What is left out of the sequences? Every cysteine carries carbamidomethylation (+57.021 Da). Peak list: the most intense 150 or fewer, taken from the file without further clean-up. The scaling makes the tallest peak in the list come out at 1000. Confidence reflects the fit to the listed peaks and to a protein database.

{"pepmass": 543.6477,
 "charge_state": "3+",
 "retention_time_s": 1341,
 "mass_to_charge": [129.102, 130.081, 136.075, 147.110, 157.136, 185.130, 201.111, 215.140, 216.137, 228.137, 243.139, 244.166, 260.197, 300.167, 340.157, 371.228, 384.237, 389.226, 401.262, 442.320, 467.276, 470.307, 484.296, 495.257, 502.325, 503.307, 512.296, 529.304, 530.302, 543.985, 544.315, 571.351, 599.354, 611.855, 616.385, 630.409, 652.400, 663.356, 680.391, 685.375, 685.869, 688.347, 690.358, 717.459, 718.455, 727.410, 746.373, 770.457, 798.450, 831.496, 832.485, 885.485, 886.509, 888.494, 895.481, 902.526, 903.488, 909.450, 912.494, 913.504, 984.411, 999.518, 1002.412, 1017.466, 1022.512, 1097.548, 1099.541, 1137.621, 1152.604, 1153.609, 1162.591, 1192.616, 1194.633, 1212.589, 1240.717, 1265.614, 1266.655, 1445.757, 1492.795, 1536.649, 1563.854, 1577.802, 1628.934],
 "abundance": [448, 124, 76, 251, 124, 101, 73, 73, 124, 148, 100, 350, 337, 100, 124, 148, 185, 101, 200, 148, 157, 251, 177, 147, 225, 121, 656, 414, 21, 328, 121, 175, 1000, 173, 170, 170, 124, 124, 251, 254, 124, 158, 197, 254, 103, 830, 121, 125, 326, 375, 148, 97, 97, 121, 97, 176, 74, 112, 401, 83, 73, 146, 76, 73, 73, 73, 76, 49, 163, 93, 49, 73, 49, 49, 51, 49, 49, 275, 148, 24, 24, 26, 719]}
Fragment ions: 147.110 = y(1) +K | 260.197 = y(2) +L | 502.325 = y(4) +LE | 630.409 = y(5) +K | 717.459 = y(6) +S | 831.496 = y(7) +N | 902.526 = y(8) +A | 470.307 = b(4) | 599.354 = b(5) +E | 727.410 = b(6) +Q | 798.450 = b(7) +A | 912.494 = b(8) +N | 999.518 = b(9) +S | 1240.717 = b(11) +KL | 685.375 = b(12)²⁺ +E | 129.102 = y(1)-H2O | 371.228 = y(3)-H2O | 895.481 = b(8)-NH3 | 611.855 = b(11)-H2O²⁺ | 770.457 = a(7) | 1628.934 = precursor | 913.504 = b(8) isotope
Best match: VRTLEQANSKLELK (99%)
Modifications: none
Measured neutral mass: 1627.921 Da
Residues whose order the peaks leave open: V1-L4

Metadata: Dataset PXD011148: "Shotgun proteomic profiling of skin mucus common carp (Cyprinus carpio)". Biological source: Cyprinus carpio. The sample: material: skin mucus; treatment: Ichthyophthirius multifiliis exposure by cohabitation; time: 9 days post-exposure; group: exposed 9 days. The proteins had been digested by trypsin. Spectra were acquired on TripleTOF 5600.